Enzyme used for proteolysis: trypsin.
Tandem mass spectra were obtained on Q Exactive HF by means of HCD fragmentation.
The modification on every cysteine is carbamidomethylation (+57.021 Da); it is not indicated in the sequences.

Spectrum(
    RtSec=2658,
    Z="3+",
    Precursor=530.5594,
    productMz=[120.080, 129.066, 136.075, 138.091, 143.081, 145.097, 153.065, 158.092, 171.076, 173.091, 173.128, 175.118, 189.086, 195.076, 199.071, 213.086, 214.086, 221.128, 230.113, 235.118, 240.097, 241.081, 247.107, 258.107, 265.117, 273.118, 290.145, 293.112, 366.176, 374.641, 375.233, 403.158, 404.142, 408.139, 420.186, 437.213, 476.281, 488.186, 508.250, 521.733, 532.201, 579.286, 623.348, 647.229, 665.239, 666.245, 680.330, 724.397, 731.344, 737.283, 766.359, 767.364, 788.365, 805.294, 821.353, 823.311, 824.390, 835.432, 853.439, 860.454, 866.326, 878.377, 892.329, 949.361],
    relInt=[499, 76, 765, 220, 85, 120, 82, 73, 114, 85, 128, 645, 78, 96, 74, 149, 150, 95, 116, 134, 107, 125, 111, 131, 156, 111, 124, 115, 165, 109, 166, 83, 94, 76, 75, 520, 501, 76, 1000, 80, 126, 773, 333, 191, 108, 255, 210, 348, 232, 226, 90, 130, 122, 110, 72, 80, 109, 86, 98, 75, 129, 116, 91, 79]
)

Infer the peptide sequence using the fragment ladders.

The 3+ precursor at m/z 530.5594 corresponds to a neutral mass of 1588.656 Da.

Start at 19.018 (water plus a proton) and follow the y series from the C-terminus:
y1 175.118: +156.100 = R
y2 290.145: +115.027 = D
y3 437.213: +147.068 = F
y4 508.250: +71.037 = A
y5 579.286: +71.036 = A
y6 680.330: +101.044 = T
y7 767.364: +87.034 = S
y8 824.390: +57.026 = G
Gap between the last y ion and the whole peptide (MH+): 765.27 = a stretch of undetermined residues

Beginning at a proton (1.007), read the b ions from the N-terminus:
b2 258.107: +257.100 = a gap consistent with A + W, or C(+57.02) + P, or E + Q
b 665.239: +407.132 = a stretch of undetermined residues
b 823.311: +158.072 = a gap consistent with A + S, or G + T

Across the two ladders, b 665.239 to the complement of y 824.390: 101.04 = T

What the steps support is [257.100][407.132]TGSTAAFDR; they leave the rest open.

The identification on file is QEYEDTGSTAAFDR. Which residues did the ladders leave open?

QE accounts for the 257.100 gap (calc. 257.101).
YED accounts for the 407.132 gap (calc. 407.133).
Whole peptide: calculated 1588.664 Da, measured 1588.656.

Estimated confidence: confident
Matched peaks:
508.250 y4
579.286 y5
136.075 immonium Y
175.118 y1
437.213 y3
120.080 immonium F
680.330 y6
647.229 b5-H2O
265.117 EY-CO internal
258.107 b2
767.364 y7
532.201 b4-H2O
241.081 b2-NH3
290.145 y2
145.097 TA-CO internal
230.113 a2
293.112 EY internal
171.076 ST-H2O internal
273.118 y2-NH3
805.294 b7-H2O
824.390 y8
665.239 b5
240.097 b2-H2O
404.142 b3-NH3
892.329 b8-H2O
173.091 TA internal
143.081 AA internal
403.158 b3-H2O
823.311 b7
189.086 ST internal
408.139 YED internal
420.186 y3-NH3
158.092 y1-NH3